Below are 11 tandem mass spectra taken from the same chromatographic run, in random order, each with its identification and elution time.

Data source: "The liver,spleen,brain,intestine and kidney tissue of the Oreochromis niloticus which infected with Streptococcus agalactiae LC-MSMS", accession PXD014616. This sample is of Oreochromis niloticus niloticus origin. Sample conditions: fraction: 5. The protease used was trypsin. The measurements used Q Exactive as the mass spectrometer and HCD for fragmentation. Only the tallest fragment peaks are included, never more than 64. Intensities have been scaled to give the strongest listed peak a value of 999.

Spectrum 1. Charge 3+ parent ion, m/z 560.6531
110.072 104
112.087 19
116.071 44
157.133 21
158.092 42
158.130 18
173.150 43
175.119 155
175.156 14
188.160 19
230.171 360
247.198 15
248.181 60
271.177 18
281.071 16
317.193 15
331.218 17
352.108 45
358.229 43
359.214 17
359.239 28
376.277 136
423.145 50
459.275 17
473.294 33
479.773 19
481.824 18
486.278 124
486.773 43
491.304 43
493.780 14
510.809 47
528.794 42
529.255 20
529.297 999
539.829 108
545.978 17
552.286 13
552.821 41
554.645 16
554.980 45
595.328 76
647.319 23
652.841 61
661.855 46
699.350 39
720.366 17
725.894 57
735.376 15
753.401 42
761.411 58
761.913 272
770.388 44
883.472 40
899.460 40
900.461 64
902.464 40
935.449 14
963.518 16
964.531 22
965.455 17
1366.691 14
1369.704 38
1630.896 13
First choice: [TMT6plex]-QK[TMT6plex]TEEDDK[TMT6plex]
Confidence: fairly high
Explained peaks: tag ion 230.171 | b1 358.229 | y1 376.277 | b4^2+ 473.294 | y2 491.304 | b5-17^2+ 529.297 | precursor-18^3+ 554.645 | precursor-17^3+ 554.980 | b6^2+ 595.328 | b7^2+ 652.841 | y4 735.376
Retention time: 16.9 min

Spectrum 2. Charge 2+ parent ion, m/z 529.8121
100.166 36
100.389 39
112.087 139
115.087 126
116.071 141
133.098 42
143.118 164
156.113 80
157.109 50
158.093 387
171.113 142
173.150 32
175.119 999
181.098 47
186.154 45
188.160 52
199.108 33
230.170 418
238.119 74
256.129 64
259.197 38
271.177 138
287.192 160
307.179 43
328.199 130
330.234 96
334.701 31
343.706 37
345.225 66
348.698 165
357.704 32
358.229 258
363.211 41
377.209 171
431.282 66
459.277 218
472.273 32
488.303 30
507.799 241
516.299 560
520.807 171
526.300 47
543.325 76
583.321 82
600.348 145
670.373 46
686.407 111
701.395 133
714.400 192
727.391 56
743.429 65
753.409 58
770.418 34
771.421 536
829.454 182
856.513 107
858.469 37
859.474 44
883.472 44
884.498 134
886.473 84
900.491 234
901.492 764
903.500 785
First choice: [TMT6plex]-GATGPTGLR
Confidence: high
Explained peaks: imm(R-17) 112.087 | int. GL-28 143.118 | y1-18 157.109 | y1-17 158.093 | int. GL 171.113 | y1 175.119 | int. PT-18 181.098 | int. PT 199.108 | tag ion 230.170 | int. TGP-18 238.119 | int. TGP 256.129 | a1 259.197 | y2-17 271.177 | b1 287.192 | y3-17 328.199 | a2 330.234 | y3 345.225 | b2 358.229 | a3 431.282 | b3 459.277 | a4 488.303 | b4 516.299 | precursor-18^2+ 520.807 | y5-17 526.300 | y5 543.325 | y6-17 583.321 | y6 600.348 | a6 686.407 | y7 701.395 | b6 714.400 | a7 743.429 | b7-18 753.409 | b7 771.421 | a8 856.513 | b8 884.498
Retention time: 21.5 min

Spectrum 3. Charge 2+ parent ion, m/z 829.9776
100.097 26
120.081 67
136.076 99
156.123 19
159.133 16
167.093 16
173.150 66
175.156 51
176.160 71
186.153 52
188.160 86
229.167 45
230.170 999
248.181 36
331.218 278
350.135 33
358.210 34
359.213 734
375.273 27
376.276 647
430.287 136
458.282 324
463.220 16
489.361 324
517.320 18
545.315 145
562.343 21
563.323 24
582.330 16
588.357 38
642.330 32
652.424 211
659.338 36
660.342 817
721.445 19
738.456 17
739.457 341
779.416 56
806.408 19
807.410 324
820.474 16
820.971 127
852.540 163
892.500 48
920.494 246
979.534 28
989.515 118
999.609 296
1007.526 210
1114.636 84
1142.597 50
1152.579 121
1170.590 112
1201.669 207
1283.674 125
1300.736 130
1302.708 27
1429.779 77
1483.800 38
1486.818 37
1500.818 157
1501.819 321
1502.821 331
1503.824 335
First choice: [TMT6plex]-EVSDFLSYLK[TMT6plex]
Confidence: high
Explained peaks: imm(F) 120.081 | imm(Y) 136.076 | tag ion 230.170 | a1 331.218 | int. SDF 350.135 | b1 359.213 | y1 376.276 | a2 430.287 | b2 458.282 | int. SDFL 463.220 | y2 489.361 | a3 517.320 | b3 545.315 | b4-18 642.330 | y3 652.424 | b4 660.342 | y4-18 721.445 | y4 739.457 | a5 779.416 | b5 807.410 | precursor-18^2+ 820.971 | y5 852.540 | a6 892.500 | b6 920.494 | a7 979.534 | b7-18 989.515 | y6 999.609 | b7 1007.526 | y7 1114.636 | a8 1142.597 | b8-18 1152.579 | b8 1170.590 | y8 1201.669 | b9 1283.674 | y9 1300.736
Retention time: 87.0 min

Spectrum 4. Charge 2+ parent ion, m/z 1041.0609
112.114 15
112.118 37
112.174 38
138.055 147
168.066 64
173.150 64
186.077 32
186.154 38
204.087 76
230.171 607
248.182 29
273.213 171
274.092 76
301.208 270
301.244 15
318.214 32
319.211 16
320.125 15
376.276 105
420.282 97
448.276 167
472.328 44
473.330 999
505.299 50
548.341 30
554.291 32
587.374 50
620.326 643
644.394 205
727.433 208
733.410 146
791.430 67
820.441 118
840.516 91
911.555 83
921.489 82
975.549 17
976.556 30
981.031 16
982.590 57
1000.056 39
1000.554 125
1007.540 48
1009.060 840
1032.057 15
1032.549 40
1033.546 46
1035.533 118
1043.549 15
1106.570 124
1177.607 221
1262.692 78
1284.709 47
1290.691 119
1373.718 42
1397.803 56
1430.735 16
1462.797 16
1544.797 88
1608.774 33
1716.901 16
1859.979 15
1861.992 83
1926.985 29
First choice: [TMT6plex]-AFGDLSTNAAIM[Oxidation]GNPK[TMT6plex]
Confidence: high
Explained peaks: tag ion 230.171 | a1 273.213 | b1 301.208 | int. FGD 320.125 | y1 376.276 | a2 420.282 | b2 448.276 | y2 473.330 | b3 505.299 | y3 587.374 | b4 620.326 | y4 644.394 | y5-64 727.433 | b5 733.410 | y5 791.430 | b6 820.441 | y6-64 840.516 | y7-64 911.555 | b7 921.489 | y7 975.549 | y8-64 982.590 | a8 1007.540 | precursor-64^2+ 1009.060 | precursor-18^2+ 1032.057 | precursor-17^2+ 1032.549 | b8 1035.533 | b9 1106.570 | b10 1177.607 | a11 1262.692 | y11-64 1284.709 | b11 1290.691 | y12-64 1397.803 | b14-64 1544.797
Retention time: 58.1 min

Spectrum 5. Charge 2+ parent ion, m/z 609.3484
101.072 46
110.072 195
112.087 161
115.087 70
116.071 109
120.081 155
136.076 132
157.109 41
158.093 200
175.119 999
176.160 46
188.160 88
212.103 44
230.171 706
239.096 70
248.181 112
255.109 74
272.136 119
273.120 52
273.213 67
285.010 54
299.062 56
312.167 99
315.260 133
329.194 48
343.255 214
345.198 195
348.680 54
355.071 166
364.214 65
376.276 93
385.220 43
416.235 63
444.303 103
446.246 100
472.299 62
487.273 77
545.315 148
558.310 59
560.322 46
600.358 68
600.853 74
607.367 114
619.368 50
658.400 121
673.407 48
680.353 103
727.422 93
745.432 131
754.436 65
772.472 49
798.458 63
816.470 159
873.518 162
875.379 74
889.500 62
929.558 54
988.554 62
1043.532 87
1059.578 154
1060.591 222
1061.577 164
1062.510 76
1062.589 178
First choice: [TMT6plex]-LEFVGNPGR
Confidence: fairly high
Explained peaks: imm(R-17) 112.087 | imm(F) 120.081 | y1-18 157.109 | y1-17 158.093 | y1 175.119 | tag ion 230.171 | y3-17 312.167 | a1 315.260 | y3 329.194 | b1 343.255 | a2 444.303 | b2 472.299 | b3 619.368 | b6 889.500
Likely also present: [TMT6plex]-DTVLSALNR (2+), giving b2 446.246 | b3 545.315 | b4 658.400 | b5 745.432 | y7 772.472 | b6 816.470 | y8 873.518 | b7 929.558
Retention time: 50.6 min

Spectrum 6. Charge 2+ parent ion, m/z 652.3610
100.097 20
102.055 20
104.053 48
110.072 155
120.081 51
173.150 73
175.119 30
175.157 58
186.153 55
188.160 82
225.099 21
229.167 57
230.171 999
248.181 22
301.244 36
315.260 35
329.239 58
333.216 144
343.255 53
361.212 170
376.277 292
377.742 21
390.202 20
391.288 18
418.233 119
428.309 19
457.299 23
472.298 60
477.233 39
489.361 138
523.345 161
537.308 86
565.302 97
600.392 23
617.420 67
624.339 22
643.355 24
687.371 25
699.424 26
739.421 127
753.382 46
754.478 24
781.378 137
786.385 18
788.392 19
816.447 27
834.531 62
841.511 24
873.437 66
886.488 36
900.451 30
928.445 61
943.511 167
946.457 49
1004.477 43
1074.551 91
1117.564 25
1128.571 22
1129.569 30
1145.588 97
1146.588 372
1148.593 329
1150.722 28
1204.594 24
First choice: [TMT6plex]-MGFSEFK[TMT6plex]
Confidence: fairly high
Explained peaks: imm(E) 102.055 | imm(M) 104.053 | imm(F) 120.081 | tag ion 230.171 | a1 333.216 | b1 361.212 | y1 376.277 | b2 418.233 | y2 523.345 | a3 537.308 | b3 565.302 | precursor-18^2+ 643.355 | y4 739.421 | a5 753.382 | b5 781.378 | y5 886.488 | a6 900.451 | b6 928.445 | y6 943.511
Retention time: 59.6 min

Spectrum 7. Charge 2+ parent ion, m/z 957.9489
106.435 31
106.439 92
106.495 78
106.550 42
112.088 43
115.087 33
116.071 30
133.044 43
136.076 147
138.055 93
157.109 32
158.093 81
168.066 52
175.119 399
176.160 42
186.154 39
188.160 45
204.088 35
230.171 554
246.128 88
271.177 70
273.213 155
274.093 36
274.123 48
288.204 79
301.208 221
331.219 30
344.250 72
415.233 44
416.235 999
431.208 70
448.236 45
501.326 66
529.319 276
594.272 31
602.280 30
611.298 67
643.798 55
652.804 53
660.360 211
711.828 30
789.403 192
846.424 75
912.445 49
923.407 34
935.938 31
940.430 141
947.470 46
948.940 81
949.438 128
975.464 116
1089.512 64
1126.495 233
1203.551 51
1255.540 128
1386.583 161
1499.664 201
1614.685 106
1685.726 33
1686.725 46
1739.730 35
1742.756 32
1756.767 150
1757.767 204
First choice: [TMT6plex]-ADIMEGENNTYC[Carbamidomethyl]IR
Confidence: high
Explained peaks: imm(R-17) 112.088 | imm(C(cam)) 133.044 | imm(Y) 136.076 | y1-18 157.109 | y1-17 158.093 | y1 175.119 | tag ion 230.171 | int. C[Carbamidomethyl]I-28 246.128 | y2-17 271.177 | a1 273.213 | int. C[Carbamidomethyl]I 274.123 | y2 288.204 | b1 301.208 | b2 416.235 | y3-17 431.208 | y3 448.236 | a3 501.326 | b3 529.319 | y4-17 594.272 | y4 611.298 | b4 660.360 | b5 789.403 | b6 846.424 | y7-17 923.407 | y7 940.430 | a7 947.470 | precursor-18^2+ 948.940 | precursor-17^2+ 949.438 | b7 975.464 | b8 1089.512 | y9 1126.495 | b9 1203.551 | y10 1255.540 | y11 1386.583 | y12 1499.664 | y13 1614.685
Retention time: 54.2 min

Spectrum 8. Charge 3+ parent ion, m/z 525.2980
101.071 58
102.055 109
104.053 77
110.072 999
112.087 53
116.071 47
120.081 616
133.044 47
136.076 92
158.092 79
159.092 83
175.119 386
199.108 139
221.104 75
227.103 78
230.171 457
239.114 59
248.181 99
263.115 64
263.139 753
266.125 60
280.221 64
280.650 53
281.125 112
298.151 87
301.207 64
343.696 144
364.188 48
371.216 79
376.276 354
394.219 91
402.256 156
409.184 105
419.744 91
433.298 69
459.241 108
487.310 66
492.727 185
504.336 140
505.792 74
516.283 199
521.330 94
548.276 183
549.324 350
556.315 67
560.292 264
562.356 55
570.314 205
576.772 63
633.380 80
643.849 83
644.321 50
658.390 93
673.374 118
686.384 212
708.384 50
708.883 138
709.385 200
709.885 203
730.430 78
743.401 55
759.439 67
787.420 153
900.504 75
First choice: [TMT6plex]-K[TMT6plex]MYEEFLR
Confidence: fairly high
Explained peaks: imm(E) 102.055 | imm(M) 104.053 | imm(R-17) 112.087 | imm(F) 120.081 | imm(Y) 136.076 | y1-17 158.092 | y1 175.119 | tag ion 230.171 | b4^2+ 505.792 | b5^2+ 570.314 | b6^2+ 643.849
Likely also present: [TMT6plex]-DNTINLIHTFR (3+), giving b2 459.241 | b3 560.292 | b4 673.374 | b5 787.420 | b6 900.504
Retention time: 54.5 min

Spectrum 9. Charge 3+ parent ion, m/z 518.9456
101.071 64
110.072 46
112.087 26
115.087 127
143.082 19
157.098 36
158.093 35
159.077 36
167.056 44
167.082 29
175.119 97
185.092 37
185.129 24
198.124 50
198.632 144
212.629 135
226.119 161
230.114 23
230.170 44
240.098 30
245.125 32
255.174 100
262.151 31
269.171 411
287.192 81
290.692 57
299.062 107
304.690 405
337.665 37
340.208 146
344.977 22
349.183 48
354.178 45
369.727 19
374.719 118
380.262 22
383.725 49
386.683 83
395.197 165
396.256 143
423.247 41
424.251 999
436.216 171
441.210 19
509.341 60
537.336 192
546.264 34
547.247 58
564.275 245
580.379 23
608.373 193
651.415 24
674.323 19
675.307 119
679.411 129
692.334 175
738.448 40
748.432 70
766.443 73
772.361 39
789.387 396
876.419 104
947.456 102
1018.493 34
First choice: [TMT6plex]-GHLAASPQQSSSR
Confidence: high
Explained peaks: imm(Q) 101.071 | imm(H) 110.072 | imm(R-17) 112.087 | int. AA-28 115.087 | int. AA 143.082 | int. SP-28 157.098 | y1-17 158.093 | int. AS 159.077 | int. SP-18 167.082 | y1 175.119 | int. SP 185.092 | int. LA 185.129 | int. PQ-28 198.124 | b2^2+ 212.629 | int. PQ 226.119 | int. AAS 230.114 | tag ion 230.170 | y2-17 245.125 | y2 262.151 | b3^2+ 269.171 | b1 287.192 | b4^2+ 304.690 | y6-18^2+ 337.665 | b5^2+ 340.208 | y3 349.183 | int. PQQ 354.178 | b6-18^2+ 374.719 | b6^2+ 383.725 | y7-17^2+ 386.683 | y7^2+ 395.197 | a2 396.256 | b7-18^2+ 423.247 | b2 424.251 | y4 436.216 | int. SPQQ 441.210 | a3 509.341 | b3 537.336 | y5-18 546.264 | y5-17 547.247 | y5 564.275 | a4 580.379 | b4 608.373 | a5 651.415 | y6-18 674.323 | y6-17 675.307 | b5 679.411 | y6 692.334 | a6 738.448 | b6-18 748.432 | b6 766.443 | y7-17 772.361 | y7 789.387 | y8 876.419 | y9 947.456 | y10 1018.493
Retention time: 13.7 min

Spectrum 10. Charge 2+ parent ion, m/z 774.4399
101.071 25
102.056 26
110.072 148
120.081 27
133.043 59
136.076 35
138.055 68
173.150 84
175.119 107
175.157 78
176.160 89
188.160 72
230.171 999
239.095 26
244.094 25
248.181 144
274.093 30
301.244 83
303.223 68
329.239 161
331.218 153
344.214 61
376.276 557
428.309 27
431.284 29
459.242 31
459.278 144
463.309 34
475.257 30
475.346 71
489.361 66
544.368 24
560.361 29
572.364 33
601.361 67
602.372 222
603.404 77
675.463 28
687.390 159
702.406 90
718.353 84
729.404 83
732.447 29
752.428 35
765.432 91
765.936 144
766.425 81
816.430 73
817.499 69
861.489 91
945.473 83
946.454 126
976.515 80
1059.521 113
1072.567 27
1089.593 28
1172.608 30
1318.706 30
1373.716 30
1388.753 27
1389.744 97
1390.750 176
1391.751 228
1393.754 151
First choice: [TMT6plex]-TQLDEENLK[TMT6plex]
Confidence: high
Explained peaks: imm(Q) 101.071 | imm(E) 102.056 | tag ion 230.171 | a1 303.223 | b1 331.218 | y1 376.276 | a2 431.284 | b2 459.278 | y2 489.361 | a3 544.368 | b3 572.364 | y3 603.404 | b4 687.390 | y4 732.447 | precursor-18^2+ 765.432 | precursor-18^2+ isotope 765.936 | b5 816.430 | y5 861.489 | b6 945.473 | y6 976.515 | b7 1059.521 | y7-17 1072.567 | y7 1089.593 | b8 1172.608
Retention time: 42.8 min

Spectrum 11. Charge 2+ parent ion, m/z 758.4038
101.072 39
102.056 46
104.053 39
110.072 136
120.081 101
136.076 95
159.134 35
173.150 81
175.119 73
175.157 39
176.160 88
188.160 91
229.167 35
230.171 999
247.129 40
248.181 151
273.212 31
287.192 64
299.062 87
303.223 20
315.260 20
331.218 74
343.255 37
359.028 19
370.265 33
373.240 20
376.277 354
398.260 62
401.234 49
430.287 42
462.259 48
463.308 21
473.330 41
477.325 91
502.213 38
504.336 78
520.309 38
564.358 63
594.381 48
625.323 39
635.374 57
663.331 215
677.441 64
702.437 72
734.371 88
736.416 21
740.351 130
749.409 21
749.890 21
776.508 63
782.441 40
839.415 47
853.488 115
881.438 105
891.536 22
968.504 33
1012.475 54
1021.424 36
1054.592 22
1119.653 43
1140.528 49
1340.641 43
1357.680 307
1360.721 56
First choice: [TMT6plex]-GNFDAFMQK[TMT6plex]
Confidence: high
Explained peaks: imm(Q) 101.072 | imm(M) 104.053 | imm(F) 120.081 | tag ion 230.171 | b1 287.192 | a2 373.240 | y1 376.277 | b2 401.234 | y2 504.336 | a3 520.309 | y3 635.374 | b4 663.331 | b5 734.371 | precursor-18^2+ 749.409 | precursor-17^2+ 749.890 | y4 782.441 | y5 853.488 | b6 881.438 | y6 968.504 | b7 1012.475 | b8 1140.528
Retention time: 64.1 min